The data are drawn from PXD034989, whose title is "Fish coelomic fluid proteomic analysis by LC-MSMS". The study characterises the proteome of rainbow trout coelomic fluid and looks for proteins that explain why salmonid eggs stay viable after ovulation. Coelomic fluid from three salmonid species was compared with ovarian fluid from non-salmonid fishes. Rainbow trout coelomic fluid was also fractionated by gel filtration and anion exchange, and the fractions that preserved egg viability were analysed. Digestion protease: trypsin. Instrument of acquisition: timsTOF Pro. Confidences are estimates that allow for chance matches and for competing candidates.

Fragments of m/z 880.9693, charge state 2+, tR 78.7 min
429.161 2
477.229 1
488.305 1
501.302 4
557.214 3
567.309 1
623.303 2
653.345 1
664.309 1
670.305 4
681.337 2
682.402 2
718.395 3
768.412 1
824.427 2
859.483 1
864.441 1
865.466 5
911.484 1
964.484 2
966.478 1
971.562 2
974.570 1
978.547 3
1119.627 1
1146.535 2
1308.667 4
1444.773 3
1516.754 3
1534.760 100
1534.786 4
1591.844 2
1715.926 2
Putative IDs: {"LIPESDQIFTEVELK": 0.99}
PTMs: none
Molecular formula: C80H129N17O27
Calculated mass: 1759.9244 Da
Precursor mass error: -0.2 ppm
Cleavages seen: 7 of 14
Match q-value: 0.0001
Neutral mass: 1759.924 Da
What each peak is: 429.161 internal-PESD | 488.305 y4 | 670.305 internal-PESDQI | 718.395 y6 | 824.427 y14(2+) | 865.466 y7 | 978.547 y8 | 1308.667 y11 | 1516.754 y13-18 | 1534.760 y13